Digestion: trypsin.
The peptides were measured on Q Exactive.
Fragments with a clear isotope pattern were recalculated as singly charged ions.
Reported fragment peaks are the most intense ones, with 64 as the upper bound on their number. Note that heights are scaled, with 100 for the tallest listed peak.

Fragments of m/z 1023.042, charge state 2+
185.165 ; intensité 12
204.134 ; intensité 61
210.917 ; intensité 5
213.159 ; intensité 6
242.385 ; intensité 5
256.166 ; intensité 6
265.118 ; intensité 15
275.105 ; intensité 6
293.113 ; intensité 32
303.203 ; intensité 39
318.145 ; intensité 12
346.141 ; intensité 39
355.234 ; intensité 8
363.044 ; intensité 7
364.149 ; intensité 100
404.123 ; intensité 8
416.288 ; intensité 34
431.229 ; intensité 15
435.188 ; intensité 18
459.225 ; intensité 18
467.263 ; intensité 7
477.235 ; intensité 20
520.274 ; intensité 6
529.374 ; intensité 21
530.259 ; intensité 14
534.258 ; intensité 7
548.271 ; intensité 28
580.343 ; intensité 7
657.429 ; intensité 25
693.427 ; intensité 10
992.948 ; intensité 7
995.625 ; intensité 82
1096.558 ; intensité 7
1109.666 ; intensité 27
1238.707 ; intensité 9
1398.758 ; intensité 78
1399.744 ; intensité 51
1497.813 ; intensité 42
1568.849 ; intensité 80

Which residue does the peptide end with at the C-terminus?
Lysine, K.

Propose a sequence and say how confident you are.
EYAIAVC(cam)ENPQIQILVGK (0.99)

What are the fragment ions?
364.149 b(3)
995.625 y(9)
1568.849 y(14)
204.134 y(2)
1497.813 y(13)
346.141 b(3)-H2O
303.203 y(3)
416.288 y(4)
293.113 b(2)
548.271 b(5)
1109.666 y(10)
657.429 y(6)
529.374 y(5)
477.235 b(4)
459.225 b(4)-H2O
265.118 a(2)
530.259 b(5)-H2O
185.165 internal LV-CO
693.427 internal PQIQIL
1238.707 y(11)
355.234 internal IQI
404.123 internal C(cam)EN
467.263 internal PQIQ
580.343 internal PQIQI
256.166 internal AIA
520.274 a(5)
275.105 b(2)-H2O
213.159 internal LV

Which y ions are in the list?
y2, y3, y4, y5, y6, y9, y10, y11, y13 and y14.